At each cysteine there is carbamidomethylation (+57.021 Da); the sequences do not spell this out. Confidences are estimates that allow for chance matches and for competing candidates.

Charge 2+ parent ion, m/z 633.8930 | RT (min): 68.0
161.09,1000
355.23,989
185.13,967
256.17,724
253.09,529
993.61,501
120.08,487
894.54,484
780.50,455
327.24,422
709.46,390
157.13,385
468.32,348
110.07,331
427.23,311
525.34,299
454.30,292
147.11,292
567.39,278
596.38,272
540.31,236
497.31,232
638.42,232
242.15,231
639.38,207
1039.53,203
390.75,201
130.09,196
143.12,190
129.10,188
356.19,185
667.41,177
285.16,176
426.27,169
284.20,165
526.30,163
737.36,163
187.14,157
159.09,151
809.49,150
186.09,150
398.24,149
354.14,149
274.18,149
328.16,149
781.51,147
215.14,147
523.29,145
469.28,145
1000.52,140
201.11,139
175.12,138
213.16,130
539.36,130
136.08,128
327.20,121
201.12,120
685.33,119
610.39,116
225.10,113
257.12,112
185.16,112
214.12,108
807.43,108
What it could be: {"IAAVIVAAANVIAA": 0.99}
Formula: C58H103N15O16; Theoretical neutral mass: 1265.7707 Da; Error: +0.6 ppm; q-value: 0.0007; From protein: Alkyl hydroperoxide reductase AhpD (ahpD, Q0KBM7); Protein positions: 159-172
Assigned peaks: a2 at 157.13 | y2 at 161.09 | b2 at 185.13 | int. VI-CO at 185.16 | int. AN at 186.09 | int. VI at 213.16 | int. NV at 214.12 | int. AAV at 242.15 | b3 at 256.17 | int. AAN at 257.12 | y3 at 274.18 | int. AVI at 284.20 | int. ANV at 285.16 | int. NVI at 327.20 | a4 at 327.24 | int. AAAN at 328.16 | b4 at 355.23 | int. AANV at 356.19 | int. ANVI at 398.24 | b5 at 468.32 | b6 at 567.39 | b7 at 638.42 | b8 at 709.46 | b9 at 780.50 | b10 at 894.54 | b11 at 993.61

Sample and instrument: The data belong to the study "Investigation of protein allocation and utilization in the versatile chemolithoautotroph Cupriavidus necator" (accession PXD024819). In terms of species, the sample is from Cupriavidus necator H16. The sample: strain: H16 (DSM 428); genome: GCA_000009285.2; material: whole cells; setting: chemostat steady state; medium: minimal medium, ammonium limitation (fructose carbon source); dilution rate: 0.20 per hour. Proteins were proteolysed with trypsin. The fragmentation method was HCD, and the measurements were made on Q Exactive HF.